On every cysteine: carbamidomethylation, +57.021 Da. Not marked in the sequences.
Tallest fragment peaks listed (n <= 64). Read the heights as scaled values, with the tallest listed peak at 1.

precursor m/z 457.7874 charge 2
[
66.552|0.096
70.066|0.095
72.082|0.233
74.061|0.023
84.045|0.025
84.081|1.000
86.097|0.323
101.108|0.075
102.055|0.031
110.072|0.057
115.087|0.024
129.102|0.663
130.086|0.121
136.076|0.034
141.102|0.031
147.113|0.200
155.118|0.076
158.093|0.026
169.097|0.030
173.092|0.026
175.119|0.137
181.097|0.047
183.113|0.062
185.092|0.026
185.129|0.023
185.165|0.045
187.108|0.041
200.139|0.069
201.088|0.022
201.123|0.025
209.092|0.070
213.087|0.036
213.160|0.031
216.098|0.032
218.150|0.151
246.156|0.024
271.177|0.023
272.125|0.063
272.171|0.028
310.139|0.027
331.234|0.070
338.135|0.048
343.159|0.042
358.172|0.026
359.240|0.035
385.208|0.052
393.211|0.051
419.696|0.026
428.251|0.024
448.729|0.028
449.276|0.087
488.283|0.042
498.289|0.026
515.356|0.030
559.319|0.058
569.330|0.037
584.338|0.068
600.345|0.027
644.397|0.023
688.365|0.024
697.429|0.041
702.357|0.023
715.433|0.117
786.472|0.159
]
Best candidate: KAAEALLAK
Confidence: 0.99
Runners-up: n/a
Mods: none | Formula: C41H75N11O12 | Matched intensity: 66% | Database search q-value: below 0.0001 | Protein match: Conserved domain protein (MXAN_6050, Q1CZI8) | Residues: 593-601 | Organism: Myxococcus xanthus
Peak annotations:
  147.11 y1
  218.15 y2
  331.23 y3
  515.36 y5
  644.40 y6
  715.43 y7
  786.47 y8
  200.14 b2
  271.18 b3
  584.34 b6
  697.43 b7
  129.10 y1-H2O
  130.09 y1-NH3
  201.12 y2-NH3
  183.11 b2-NH3
  101.11 a1
  449.28 prec-NH3++
  272.13 internal AAE
  343.16 internal AAEA
  385.21 internal AEAL
  84.05 immonium E-H2O
  84.08 immonium K-NH3
  86.10 immonium L/I
  102.06 immonium E

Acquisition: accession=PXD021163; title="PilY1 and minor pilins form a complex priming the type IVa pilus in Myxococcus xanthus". Sample source (organism): Myxococcus xanthus DK 1622. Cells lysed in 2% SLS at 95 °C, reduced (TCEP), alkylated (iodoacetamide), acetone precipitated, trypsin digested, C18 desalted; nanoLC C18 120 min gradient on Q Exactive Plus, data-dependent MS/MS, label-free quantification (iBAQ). The sample: strain: DK1622 derivative. Enzyme: trypsin.